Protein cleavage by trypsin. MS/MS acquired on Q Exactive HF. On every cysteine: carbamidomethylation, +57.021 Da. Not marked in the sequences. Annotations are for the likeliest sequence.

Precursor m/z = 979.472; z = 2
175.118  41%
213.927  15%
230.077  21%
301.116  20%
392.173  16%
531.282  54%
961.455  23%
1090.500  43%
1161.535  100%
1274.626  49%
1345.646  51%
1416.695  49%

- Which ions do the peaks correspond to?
  y1 +R = 175.118 | y3 +GC = 392.173 | y10 = 961.455 | y11 +E = 1090.500 | y12 +A = 1161.535 | y13 +I = 1274.626 | y14 +A = 1345.646 | y15 +A = 1416.695 | b2 +ND = 230.077 | b3 +A = 301.116

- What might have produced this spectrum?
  {"NDAQLAAIAEGAEGAAIGCR": "secure"}

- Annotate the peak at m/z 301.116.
  mz=301.116; ion=b3; description=the first 3 residues (NDA), charge 1+